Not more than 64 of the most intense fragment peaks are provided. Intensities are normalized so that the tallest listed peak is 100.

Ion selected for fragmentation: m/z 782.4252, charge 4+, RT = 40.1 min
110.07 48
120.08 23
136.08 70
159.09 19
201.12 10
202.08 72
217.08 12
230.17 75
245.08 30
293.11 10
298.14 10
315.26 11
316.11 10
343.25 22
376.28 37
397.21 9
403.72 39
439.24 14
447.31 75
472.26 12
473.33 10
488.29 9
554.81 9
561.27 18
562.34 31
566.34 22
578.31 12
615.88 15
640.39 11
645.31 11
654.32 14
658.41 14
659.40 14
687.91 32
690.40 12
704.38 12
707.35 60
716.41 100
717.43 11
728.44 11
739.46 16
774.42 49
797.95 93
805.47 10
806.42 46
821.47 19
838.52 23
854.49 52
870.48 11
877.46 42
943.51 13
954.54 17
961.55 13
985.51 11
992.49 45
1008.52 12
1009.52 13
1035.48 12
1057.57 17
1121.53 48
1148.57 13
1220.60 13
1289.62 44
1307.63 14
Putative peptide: (tmt)-YGQEVADEVSILYGGSVK(tmt)PDNAK(tmt)
ID confidence: 0.85
Other candidates: anything else, probability 0.15
Formula: C131[13C]12H227N30[15N]3O44
Calculated monoisotopic mass: 3125.6853 Da
Bonds covered: 10 of 22
Residues whose order the peaks leave open: Y1-Q3, I11-N21
Ions assigned: 447.31 y2, 230.17 tag ion, 136.08 imm(Y), 707.35 b4, 774.42 y18+++, 1121.53 b8, 806.42 b5, 992.49 b7, 1289.62 b10-H2O, 877.46 b6, 376.28 y1, 1307.63 b10, 1220.60 b9, 578.31 b3, 316.11 int ADE

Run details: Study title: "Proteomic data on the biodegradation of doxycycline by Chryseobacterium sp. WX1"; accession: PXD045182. The material is from Chryseobacterium sp. P567. Digestion protease: trypsin. Run on Orbitrap Exploris 480, fragmented with HCD.